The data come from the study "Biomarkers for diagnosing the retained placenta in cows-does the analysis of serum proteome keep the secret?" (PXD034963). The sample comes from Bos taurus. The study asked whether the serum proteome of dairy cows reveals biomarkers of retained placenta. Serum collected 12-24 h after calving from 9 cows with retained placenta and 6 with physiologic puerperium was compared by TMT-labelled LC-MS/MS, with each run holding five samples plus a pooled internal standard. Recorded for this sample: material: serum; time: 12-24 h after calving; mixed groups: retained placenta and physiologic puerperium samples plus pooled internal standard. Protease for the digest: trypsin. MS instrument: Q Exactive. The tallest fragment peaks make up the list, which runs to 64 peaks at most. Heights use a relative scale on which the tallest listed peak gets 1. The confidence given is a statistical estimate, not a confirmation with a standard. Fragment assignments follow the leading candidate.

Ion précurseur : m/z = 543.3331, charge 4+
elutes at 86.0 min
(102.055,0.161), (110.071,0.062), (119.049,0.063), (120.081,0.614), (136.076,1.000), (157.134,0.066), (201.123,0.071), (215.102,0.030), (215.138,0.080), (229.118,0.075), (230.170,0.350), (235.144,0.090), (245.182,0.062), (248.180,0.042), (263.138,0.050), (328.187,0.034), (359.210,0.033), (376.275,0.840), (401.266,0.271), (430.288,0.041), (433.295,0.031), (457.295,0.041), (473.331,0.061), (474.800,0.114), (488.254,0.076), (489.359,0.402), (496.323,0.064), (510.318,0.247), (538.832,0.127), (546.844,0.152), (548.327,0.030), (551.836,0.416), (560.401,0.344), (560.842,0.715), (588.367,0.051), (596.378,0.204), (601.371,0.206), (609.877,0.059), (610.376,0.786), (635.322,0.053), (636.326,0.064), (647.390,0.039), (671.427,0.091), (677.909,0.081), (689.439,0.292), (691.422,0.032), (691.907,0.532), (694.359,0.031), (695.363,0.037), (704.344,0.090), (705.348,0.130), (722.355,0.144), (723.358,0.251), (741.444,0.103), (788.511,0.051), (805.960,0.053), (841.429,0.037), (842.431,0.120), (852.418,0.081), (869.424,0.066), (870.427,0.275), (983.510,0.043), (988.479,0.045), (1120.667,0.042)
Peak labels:
376.28: y1
489.36: y2
245.18: y2^2
560.40: y3
689.44: y4
788.51: y5
401.27: b3^2
474.80: b4^2
510.32: b5^2
1120.67: b6
560.84: b6^2
610.38: b7^2
691.91: b8^2
741.44: b9^2
805.96: b10^2
671.43: y4-H2O
551.84: b6-H2O^2
601.37: b7-H2O^2
538.83: precursor-H2O^4
201.12: internal TV
229.12: internal VE
235.14: internal VY-CO
263.14: internal VY
102.06: E immonium
120.08: F immonium
136.08: Y immonium
230.17: cleaved tag
Proposed sequence: [+229.1629]-VK[+229.1629]DFATVYVEAIK[+229.1629], confident
Mods: a TMT 6/10/11-plex tag on the N-terminus, a TMT 6/10/11-plex tag on K2 and a TMT 6/10/11-plex tag on K13
Molecular formula: C94[13C]12H171N18[15N]3O26
Monoisotopic mass: 2169.3018 Da
Intensity explained: 74%
Cleavages seen: 10 of 12
Taxon: Bos taurus
Observed mass: 2169.303 Da
Residues the ladder does not order: V1-D3